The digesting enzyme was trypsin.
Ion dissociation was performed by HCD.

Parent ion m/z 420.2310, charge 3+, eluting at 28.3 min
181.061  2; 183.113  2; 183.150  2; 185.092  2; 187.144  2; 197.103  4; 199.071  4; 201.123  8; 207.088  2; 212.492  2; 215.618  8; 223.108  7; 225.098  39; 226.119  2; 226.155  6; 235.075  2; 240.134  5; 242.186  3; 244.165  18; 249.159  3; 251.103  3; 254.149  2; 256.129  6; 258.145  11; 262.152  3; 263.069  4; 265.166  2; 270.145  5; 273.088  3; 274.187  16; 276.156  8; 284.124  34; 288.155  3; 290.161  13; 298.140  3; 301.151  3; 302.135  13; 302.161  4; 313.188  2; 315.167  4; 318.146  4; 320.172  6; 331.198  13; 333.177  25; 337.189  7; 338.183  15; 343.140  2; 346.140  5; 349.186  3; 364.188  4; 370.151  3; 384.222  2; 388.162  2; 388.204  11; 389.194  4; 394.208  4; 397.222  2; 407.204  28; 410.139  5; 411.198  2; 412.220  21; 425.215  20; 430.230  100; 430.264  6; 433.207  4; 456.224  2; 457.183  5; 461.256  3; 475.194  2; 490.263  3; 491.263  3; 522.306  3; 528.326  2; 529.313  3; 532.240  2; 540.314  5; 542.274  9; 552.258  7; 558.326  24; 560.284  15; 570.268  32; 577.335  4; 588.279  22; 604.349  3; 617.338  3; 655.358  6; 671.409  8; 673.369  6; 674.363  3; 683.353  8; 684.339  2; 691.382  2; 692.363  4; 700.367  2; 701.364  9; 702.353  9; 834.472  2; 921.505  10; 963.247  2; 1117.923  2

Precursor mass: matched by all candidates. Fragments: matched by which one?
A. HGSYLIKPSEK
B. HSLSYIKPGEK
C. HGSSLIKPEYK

B

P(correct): 99%
Interpreted peaks: internal SL-H2O (183.113) | a(2) (197.103) | internal SL (201.123) | b(2)-H2O (207.088) | y(4)++ (215.618) | internal SY-CO (223.108) | b(2) (225.098) | internal KP (226.155) | internal IK (242.186) | internal SY (251.103) | y(2)-H2O (258.145) | internal SLS-H2O (270.145) | y(2) (276.156) | internal PGE (284.124) | internal SLS (288.155) | y(3)-H2O (315.167) | b(3)-H2O (320.172) | y(3) (333.177) | b(3) (338.183) | internal LSY (364.188) | a(4) (397.222) | b(4)-H2O (407.204) | y(4)-H2O (412.220) | b(4) (425.215) | y(4) (430.230) | y(8)++ (461.256) | y(5)-H2O (540.314) | y(5) (558.326) | a(5) (560.284) | b(5)-H2O (570.268) | b(5) (588.279) | y(6) (671.409) | a(6) (673.369) | b(6)-H2O (683.353) | b(6) (701.364) | y(7) (834.472) | y(8) (921.505)